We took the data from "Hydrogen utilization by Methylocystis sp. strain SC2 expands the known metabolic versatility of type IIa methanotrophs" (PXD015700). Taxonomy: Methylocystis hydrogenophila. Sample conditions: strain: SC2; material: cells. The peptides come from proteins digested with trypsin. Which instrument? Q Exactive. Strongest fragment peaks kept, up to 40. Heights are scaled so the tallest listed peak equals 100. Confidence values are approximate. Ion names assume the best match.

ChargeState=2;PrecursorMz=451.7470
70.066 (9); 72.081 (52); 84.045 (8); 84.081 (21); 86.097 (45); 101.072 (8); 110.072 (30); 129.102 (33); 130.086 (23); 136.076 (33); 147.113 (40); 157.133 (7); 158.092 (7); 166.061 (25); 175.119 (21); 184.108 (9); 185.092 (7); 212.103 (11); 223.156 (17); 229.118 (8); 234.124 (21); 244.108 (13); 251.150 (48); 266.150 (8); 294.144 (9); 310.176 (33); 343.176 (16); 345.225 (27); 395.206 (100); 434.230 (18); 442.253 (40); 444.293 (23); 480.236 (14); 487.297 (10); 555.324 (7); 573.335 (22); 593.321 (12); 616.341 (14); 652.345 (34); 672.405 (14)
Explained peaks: 147.113 is y1 | 310.176 is y2 | 652.345 is y5 | 395.206 is y6(2+) | 251.150 is b2 | 593.321 is b5 | 129.102 is y1-18 | 130.086 is y1-17 | 223.156 is a2 | 244.108 is internal GW | 343.176 is internal GWV | 480.236 is internal HGWV | 72.081 is immonium V | 84.081 is immonium K-17 | 86.097 is immonium L/I | 110.072 is immonium H | 136.076 is immonium Y
Best candidate: LHGWVYK
Confidence in the match: near certain, 98%
Other candidates: nothing close
Chemical formula: C45H63N11O9 | Theoretical neutral mass: 901.4810 Da | Error: -1.7 ppm | Cleavages seen: 4 of 6 | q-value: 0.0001 | Neutral mass: 901.479 Da